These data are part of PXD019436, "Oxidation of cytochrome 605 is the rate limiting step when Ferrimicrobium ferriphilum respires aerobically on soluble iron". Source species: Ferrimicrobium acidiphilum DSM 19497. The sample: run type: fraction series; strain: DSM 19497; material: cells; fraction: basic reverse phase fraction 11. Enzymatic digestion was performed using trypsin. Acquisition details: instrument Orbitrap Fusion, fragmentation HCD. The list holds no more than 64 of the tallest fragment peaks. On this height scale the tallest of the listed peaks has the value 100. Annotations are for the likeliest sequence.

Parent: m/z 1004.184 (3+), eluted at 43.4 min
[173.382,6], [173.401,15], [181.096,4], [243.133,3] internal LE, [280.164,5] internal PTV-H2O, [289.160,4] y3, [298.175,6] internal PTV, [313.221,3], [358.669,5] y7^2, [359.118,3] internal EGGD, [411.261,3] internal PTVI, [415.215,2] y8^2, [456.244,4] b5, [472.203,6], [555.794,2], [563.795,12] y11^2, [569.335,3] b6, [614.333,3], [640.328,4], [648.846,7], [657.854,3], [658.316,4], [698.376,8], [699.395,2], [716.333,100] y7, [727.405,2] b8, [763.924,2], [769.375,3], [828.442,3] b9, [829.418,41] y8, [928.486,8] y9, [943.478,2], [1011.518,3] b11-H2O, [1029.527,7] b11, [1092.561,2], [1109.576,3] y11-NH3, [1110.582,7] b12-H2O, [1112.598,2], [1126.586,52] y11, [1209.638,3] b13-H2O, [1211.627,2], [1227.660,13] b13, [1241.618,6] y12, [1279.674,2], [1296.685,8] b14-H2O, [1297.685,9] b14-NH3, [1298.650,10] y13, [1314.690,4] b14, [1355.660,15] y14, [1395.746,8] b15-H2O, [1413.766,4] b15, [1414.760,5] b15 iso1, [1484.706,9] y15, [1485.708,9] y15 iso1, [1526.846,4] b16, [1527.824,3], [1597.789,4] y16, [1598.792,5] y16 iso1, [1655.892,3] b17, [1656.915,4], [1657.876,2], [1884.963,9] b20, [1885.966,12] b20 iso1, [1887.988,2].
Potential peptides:
* AVGIDLGTTNSVVSVLEGGDPTVIPNSEGGR	secure
Modifications: none
Molecular formula: C127H212N36O48
Theoretical neutral mass: 3009.5255 Da
Backbone bonds with an ion: 17 of 30
Protein: Chaperone protein DnaK (dnaK, A0A0D8FY77)
Location: 4-34
Residues whose order the peaks leave open: A1-D5, G7-T8, N10-S11, P21-T22, P25-E28, G29-R31